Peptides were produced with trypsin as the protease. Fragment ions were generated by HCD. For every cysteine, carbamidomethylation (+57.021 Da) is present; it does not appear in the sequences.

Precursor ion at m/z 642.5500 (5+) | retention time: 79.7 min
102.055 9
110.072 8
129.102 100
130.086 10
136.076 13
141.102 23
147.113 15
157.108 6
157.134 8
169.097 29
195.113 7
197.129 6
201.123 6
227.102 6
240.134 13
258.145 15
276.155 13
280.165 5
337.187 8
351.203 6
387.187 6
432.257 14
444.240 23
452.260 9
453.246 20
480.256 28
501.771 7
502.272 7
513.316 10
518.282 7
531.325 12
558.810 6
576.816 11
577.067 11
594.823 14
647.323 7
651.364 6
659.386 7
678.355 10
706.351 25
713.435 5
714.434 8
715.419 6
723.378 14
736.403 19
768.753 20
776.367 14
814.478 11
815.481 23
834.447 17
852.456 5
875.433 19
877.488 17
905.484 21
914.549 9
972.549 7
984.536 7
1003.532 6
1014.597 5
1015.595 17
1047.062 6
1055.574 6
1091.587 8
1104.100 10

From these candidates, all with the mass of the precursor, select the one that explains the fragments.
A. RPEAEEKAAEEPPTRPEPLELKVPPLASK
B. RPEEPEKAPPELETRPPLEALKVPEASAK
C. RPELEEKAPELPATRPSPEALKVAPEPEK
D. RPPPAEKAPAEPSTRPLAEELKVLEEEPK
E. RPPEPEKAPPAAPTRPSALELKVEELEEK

E, peptide RPPEPEKAPPAAPTRPSALELKVEELEEK.

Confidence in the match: confident
Assigned peaks: 102.055 = immonium E | 129.102 = y1-H2O | 130.086 = y1-NH3 | 141.102 = internal AP-CO | 147.113 = y1 | 169.097 = internal AP | 195.113 = internal PP | 227.102 = internal PE | 240.134 = internal PAA | 258.145 = y2-H2O | 276.155 = y2 | 337.187 = internal APPA | 387.187 = y3-H2O | 444.240 = b8-H2O(2+) | 452.260 = a4 | 453.246 = b8(2+) | 480.256 = b4 | 501.771 = b9(2+) | 502.272 = y8(2+) | 518.282 = y4 | 558.810 = y9(2+) | 576.816 = b11-H2O(2+) | 647.323 = y5 | 678.355 = a6 | 706.351 = b6 | 736.403 = y20(3+) | 768.753 = y21(3+) | 776.367 = y6 | 834.447 = b7 | 875.433 = y7 | 877.488 = a8 | 905.484 = b8 | 984.536 = y17(2+) | 1003.532 = y8 | 1047.062 = b20(2+) | 1055.574 = y19(2+) | 1104.100 = y20(2+)